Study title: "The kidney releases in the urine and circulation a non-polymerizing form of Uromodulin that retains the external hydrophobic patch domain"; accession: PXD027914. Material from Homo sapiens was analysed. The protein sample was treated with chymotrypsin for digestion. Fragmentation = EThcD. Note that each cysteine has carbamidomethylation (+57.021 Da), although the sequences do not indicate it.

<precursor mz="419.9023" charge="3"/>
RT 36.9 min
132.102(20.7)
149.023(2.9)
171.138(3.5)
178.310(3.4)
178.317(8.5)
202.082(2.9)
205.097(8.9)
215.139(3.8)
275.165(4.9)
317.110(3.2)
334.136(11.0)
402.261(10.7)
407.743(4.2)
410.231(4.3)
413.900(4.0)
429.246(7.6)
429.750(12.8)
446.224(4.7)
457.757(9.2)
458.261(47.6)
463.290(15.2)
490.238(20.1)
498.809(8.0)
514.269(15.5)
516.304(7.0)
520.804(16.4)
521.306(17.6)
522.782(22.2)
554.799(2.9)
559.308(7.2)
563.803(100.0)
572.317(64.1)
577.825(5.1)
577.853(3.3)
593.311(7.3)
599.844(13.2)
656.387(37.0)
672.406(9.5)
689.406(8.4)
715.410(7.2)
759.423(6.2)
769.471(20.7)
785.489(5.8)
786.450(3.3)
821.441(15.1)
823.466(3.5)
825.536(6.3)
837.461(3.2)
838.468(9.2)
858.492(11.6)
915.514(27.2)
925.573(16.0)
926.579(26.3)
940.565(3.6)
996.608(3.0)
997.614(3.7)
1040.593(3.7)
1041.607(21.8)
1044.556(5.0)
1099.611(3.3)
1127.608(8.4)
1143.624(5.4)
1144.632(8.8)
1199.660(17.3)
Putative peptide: SNDRIRVGEVL
How sure: 99%
Other possibilities: none found
Monoisotopic mass: 1256.6837 Da; Intensity explained: 73%; Backbone bonds with an ion: 10 of 10; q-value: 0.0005; Organism: Homo sapiens; Order not shown by the fragments: none
Assigned peaks:
563.803  b10²⁺
572.317  c10²⁺
458.261  c8²⁺
656.387  z6
915.514  c8
926.579  z8+H
522.782  c9²⁺
1041.607  z9+H
132.102  y1
769.471  z7
490.238  c4
521.306  z9²⁺ M+1
520.804  z9²⁺
925.573  z8
514.269  b9²⁺
463.290  z8²⁺
429.750  c7²⁺
858.492  c7
334.136  c3
672.406  y6
516.304  y5
759.423  c6
785.489  y7
1143.624  c10
577.825  z10²⁺
1044.556  c9
413.900  precursor-H2O³⁺
1040.593  z9
317.110  b3
202.082  b2
554.799  b10-H2O²⁺